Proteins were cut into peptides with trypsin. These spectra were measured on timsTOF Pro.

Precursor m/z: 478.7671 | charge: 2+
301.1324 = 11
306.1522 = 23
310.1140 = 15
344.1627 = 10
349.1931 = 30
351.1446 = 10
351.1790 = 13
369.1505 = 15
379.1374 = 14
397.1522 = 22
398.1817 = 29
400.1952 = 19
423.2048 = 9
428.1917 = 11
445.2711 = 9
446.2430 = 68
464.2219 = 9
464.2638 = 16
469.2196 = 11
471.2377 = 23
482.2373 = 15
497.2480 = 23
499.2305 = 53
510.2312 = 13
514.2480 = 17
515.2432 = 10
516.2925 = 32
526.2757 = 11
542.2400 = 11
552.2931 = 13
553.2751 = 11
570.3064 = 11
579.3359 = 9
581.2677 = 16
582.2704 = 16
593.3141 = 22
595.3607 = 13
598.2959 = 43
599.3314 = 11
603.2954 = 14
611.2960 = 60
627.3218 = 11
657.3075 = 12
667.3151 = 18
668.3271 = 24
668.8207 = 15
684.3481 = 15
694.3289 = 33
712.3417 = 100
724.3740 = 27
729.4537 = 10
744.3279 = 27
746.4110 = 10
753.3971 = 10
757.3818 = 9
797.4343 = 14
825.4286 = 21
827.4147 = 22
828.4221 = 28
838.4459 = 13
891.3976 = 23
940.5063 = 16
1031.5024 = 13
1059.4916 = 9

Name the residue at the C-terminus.
The residue is leucine or isoleucine (L/I).

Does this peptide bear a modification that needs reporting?
The answer is no.

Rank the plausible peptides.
{"TPYHVNLL": 0.98}

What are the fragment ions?
595.3607 y_5 | 499.2305 b_4 | 598.2959 b_5 | 712.3417 b_6 | 825.4286 b_7 | 838.4459 y_7-NH3 | 344.1627 b_3-H2O | 694.3289 b_6-H2O | 471.2377 a_4 | 570.3064 a_5 | 684.3481 a_6 | 797.4343 a_7 | 351.1790 internal HVN | 398.1817 internal PYH | 400.1952 internal YHV | 464.2638 internal HVNL | 497.2480 internal PYHV | 611.2960 internal PYHVN | 724.3740 internal PYHVNL

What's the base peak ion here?
m/z 712.3417 = b_6; the first 6 residues (TPYHVN), charge 1+.

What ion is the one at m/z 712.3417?
For m/z 712.3417, the assignment is b_6: the first 6 residues (TPYHVN), charge 1+.

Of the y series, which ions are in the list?
y5.

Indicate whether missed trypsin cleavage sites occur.
No.